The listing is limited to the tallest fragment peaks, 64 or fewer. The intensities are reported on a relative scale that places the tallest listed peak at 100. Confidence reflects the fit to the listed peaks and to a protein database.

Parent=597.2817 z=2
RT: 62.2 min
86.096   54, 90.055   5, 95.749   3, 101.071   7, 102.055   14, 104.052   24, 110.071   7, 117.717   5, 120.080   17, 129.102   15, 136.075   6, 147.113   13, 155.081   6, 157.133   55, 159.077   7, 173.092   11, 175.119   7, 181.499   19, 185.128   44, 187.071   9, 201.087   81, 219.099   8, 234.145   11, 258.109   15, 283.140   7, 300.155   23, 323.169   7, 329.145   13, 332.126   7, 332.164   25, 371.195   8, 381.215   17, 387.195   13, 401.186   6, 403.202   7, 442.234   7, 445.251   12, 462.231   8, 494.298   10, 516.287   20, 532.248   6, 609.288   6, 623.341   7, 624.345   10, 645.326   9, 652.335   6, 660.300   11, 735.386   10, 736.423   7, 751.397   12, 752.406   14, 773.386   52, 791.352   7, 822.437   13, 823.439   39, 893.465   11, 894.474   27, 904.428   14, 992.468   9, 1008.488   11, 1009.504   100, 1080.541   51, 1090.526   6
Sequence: IAM(+15.99)IAEQMAEA
Assignment confidence: almost certain, 99%
Other possibilities: none close
Molecular formula: C49H84N12O18S2
Calculated monoisotopic mass: 1192.5468 Da
Mass error: +1.7 ppm
Matched intensity: 42%
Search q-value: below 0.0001
Protein: Ribosomal protein RPL5 (RPL5, A0A125YYH8)
Position in protein: 300-310
Protein's organism: Toxoplasma gondii
Order taken from the database: I1-A2
Labelled peaks: y1 = 90.055, y2 = 219.099, b2 = 185.128, b3 = 332.164, b4 = 445.251, b5 = 516.287, b6 = 645.326, b7 = 773.386, b8 = 904.428, y2-H2O = 201.087, a2 = 157.133, internal AEQ = 329.145, internal MAE = 332.126, internal AM(+15.99)IA = 403.202, L/I immonium = 86.096, Q immonium = 101.071, E immonium = 102.055, M immonium = 104.052
Likely also present: LADAAQELFSK [z=2] - y1 = 147.113, y2 = 234.145, b3 = 300.155, b4 = 371.195, y3 = 381.215, y4 = 494.298, y5 = 623.341, y6 = 751.397, y7 = 822.437

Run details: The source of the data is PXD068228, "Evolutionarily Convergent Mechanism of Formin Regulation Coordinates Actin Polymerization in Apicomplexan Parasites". Sample origin: Toxoplasma gondii ME49. Sample details: strain: ME49; extract: in-gel tryptic digest. The digesting enzyme was trypsin. The instrument in this experiment was Orbitrap Eclipse.